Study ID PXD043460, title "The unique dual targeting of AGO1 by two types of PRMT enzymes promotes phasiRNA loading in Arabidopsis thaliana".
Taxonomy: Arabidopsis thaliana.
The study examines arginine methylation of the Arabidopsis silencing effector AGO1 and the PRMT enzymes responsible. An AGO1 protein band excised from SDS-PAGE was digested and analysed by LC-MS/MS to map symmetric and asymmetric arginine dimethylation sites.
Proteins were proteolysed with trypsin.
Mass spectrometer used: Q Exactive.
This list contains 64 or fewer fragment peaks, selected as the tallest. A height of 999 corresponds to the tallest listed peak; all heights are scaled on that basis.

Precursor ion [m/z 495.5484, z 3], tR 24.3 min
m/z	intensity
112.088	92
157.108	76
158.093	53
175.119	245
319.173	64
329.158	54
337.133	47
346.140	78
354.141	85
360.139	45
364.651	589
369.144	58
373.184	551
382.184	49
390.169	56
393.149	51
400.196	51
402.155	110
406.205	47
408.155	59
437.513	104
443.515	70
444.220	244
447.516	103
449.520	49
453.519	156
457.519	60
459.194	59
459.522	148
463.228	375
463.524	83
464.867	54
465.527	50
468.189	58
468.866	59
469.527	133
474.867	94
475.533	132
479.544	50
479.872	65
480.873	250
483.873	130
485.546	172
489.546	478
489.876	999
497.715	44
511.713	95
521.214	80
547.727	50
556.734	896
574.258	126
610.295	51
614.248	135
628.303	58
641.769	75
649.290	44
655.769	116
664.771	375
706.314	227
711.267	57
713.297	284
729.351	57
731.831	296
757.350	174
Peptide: RTDAPSEGGEGSGSR with a sodium ion in place of a proton (+21.982 Da) (unlocalised) (confidence 0.90)
Ion assignments: {"112.09": "Imm-R-NH3", "157.11": "y1-H2O", "158.09": "y1-NH3", "175.12": "y1", "319.17": "y3", "373.18": "b3", "390.17": "b7 2+", "406.21": "y4", "443.52": "y14 3+", "444.22": "b4", "463.23": "y5", "489.55": "precursor-H2O 3+", "489.88": "precursor-NH3 3+", "511.71": "b10 2+", "521.21": "y11 2+", "547.73": "y12-H2O 2+", "556.73": "y12 2+", "574.26": "y6-H2O", "610.30": "b6-H2O", "614.25": "y13 2+", "628.30": "b6", "649.29": "y7", "655.77": "b14 2+", "664.77": "y14 2+", "706.31": "y8"}